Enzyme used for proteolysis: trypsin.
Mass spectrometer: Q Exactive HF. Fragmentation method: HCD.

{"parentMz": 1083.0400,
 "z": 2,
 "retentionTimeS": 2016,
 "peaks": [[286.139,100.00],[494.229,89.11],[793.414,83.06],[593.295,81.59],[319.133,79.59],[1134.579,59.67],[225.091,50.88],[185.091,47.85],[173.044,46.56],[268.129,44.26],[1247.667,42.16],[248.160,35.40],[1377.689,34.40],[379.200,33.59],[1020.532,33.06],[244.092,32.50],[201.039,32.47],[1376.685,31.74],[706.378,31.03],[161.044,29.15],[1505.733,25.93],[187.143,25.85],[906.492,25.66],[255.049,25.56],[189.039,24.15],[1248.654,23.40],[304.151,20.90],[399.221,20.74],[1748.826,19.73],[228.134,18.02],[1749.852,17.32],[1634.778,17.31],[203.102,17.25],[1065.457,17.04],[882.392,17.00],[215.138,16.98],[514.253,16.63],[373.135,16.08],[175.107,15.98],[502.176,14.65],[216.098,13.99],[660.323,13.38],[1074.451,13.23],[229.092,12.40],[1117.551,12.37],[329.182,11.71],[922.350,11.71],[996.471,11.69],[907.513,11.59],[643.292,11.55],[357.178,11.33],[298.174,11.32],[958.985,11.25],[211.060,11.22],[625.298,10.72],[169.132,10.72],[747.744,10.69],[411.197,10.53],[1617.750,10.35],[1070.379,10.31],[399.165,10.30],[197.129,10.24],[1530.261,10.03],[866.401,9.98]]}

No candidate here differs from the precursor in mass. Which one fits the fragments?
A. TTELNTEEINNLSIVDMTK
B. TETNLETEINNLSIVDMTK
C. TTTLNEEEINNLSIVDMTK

The answer is TTTLNEEEINNLSIVDMTK, option C. Matches (b and y ions) = 14 for A, 11 for B and 17 for C.

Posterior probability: 0.99
Peaks accounted for: 248.160 [y_2] | 379.200 [y_3] | 494.229 [y_4] | 593.295 [y_5] | 706.378 [y_6] | 793.414 [y_7] | 906.492 [y_8] | 1020.532 [y_9] | 1134.579 [y_10] | 1247.667 [y_11] | 1376.685 [y_12] | 1505.733 [y_13] | 1634.778 [y_14] | 1748.826 [y_15] | 203.102 [b_2] | 304.151 [b_3] | 660.323 [b_6] | 1117.551 [y_10-NH3] | 1617.750 [y_14-NH3] | 866.401 [y_15-NH3++] | 185.091 [b_2-H2O] | 286.139 [b_3-H2O] | 399.221 [b_4-H2O] | 514.253 [b_5-NH3] | 643.292 [b_6-NH3] | 175.107 [a_2] | 187.143 [int TL-CO] | 197.129 [int TL-H2O] | 215.138 [int TL] | 216.098 [int NE-CO] | 228.134 [int LN] | 229.092 [int NN] | 244.092 [int NE] | 329.182 [int TLN] | 357.178 [int LNE] | 373.135 [int NEE] | 502.176 [int NEEE] | 1377.689 [y_12 M+1]